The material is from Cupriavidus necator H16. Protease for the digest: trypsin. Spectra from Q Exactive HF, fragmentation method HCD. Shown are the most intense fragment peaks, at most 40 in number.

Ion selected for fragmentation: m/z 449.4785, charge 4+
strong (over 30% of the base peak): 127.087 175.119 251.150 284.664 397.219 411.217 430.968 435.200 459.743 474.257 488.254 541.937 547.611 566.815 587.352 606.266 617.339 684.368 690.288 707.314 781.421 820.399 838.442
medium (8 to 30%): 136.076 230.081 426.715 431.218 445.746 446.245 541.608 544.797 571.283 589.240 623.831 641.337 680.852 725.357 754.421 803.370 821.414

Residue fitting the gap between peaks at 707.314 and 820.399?
The gap comes to 113.085. The residue that fits is leucine or isoleucine (L/I), residue mass 113.084.

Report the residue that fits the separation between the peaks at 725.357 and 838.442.
Peak-to-peak difference 113.085; matches leucine or isoleucine (L/I), residue mass 113.084.

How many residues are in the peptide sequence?
It contains 16 residues.

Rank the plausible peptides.
GPGREVELHLTGNMER
Match confidence: secure

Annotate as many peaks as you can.
175.119,y1
435.200,y3
606.266,y5
707.314,y6
820.399,y7
547.611,y14+++
725.357,b7
838.442,b8
488.254,b9++
544.797,b10++
397.219,b11+++
623.831,b12++
680.852,b13++
589.240,y5-NH3
690.288,y6-NH3
803.370,y7-NH3
821.414,b8-NH3
127.087,a2
251.150,internal-LH